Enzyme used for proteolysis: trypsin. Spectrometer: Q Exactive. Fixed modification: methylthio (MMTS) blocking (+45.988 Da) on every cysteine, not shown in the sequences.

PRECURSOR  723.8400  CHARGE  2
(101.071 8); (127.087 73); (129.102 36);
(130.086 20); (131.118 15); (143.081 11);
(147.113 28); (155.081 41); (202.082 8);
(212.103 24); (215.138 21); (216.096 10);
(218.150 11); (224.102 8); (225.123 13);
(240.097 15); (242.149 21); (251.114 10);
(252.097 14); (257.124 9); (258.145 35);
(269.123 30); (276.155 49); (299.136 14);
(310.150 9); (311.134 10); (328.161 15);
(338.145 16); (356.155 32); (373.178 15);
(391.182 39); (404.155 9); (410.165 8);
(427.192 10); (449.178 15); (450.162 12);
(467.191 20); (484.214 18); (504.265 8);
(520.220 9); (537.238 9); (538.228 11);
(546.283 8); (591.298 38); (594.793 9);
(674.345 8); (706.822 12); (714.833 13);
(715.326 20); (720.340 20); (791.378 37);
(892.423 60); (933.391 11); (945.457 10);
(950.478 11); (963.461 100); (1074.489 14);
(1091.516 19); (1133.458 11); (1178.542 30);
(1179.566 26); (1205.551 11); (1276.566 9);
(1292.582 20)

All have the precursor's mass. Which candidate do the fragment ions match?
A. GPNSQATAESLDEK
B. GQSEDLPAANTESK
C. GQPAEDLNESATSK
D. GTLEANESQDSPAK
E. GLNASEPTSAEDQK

A, namely GPNSQATAESLDEK. Series b and y, matched ions: 15 for A, 2 for B, 1 for C, 3 for D and 2 for E.

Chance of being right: 99%
Annotation:
  963.46 y9
  127.09 a2
  892.42 y8
  276.16 y2
  155.08 b2
  391.18 y3
  591.30 y5
  791.38 y7
  129.10 y1-H2O
  258.15 y2-H2O
  356.16 b4
  1178.54 y11
  269.12 b3
  147.11 y1
  212.10 PN internal
  715.33 prec-NH3++
  467.19 b5-NH3
  720.34 y6
  130.09 y1-NH3
  1091.52 y10
  484.21 b5
  338.15 b4-H2O
  328.16 a4
  299.14 PNS internal
  252.10 b3-NH3
  1074.49 y10-NH3
  714.83 prec-H2O++
  538.23 b6-NH3
  945.46 y9-H2O
  216.10 SQ internal
  427.19 PNSQ internal
  251.11 b3-H2O
  537.24 b6-H2O
  101.07 immonium Q
  504.27 y4
  202.08 NS internal